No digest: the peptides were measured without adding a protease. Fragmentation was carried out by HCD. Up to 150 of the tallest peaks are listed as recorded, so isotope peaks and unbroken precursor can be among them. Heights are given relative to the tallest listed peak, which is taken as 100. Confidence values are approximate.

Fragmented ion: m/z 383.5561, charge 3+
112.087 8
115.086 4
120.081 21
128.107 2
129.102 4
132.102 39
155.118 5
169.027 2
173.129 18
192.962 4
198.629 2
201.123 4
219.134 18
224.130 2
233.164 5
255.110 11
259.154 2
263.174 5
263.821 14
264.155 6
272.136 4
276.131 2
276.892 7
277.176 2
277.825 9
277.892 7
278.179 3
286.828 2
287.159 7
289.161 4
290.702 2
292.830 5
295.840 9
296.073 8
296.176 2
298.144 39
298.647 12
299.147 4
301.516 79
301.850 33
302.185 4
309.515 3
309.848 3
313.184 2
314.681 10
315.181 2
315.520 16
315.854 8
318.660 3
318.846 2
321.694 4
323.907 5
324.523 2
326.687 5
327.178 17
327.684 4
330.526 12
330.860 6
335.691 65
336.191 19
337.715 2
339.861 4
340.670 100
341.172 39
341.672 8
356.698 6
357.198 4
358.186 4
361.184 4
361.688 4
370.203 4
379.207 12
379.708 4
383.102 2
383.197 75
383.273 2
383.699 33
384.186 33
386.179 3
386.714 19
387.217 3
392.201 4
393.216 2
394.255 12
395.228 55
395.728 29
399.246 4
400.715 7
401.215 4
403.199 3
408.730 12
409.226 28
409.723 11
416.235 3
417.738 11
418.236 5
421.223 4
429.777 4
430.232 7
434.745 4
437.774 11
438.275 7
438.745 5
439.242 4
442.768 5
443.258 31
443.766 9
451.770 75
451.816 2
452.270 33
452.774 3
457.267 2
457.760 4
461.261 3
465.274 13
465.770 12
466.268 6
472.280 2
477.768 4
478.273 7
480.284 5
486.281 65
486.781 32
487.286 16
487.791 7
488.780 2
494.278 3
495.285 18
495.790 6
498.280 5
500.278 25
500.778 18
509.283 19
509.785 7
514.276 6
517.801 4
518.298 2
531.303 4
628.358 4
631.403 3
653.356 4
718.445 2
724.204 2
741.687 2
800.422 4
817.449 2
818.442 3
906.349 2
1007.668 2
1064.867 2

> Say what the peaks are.
mz,ion
132.102,y1
219.134,y2
272.136,b2
386.179,b3
514.276,b4
335.691,b5++
817.449,b6
409.226,b6++
465.770,b7++
509.283,b8++
201.123,y2-H2O
255.110,b2-NH3
653.356,b5-NH3
326.687,b5-H2O++
327.178,b5-NH3++
800.422,b6-NH3
400.715,b6-NH3++
500.278,b8-H2O++
358.186,a3
486.281,a4
399.246,int(RNK)
112.087,imm(R-NH3)
120.081,imm(F)
336.191,b5++ 13C
401.215,b6-NH3++ 13C
466.268,b7++ 13C
487.286,a4 13C
500.778,b8-H2O++ 13C
509.785,b8++ 13C

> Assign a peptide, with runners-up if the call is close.
  DRNKRFISI | 99%

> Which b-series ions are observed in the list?
b2, b3, b4, b5, b6, b7 and b8.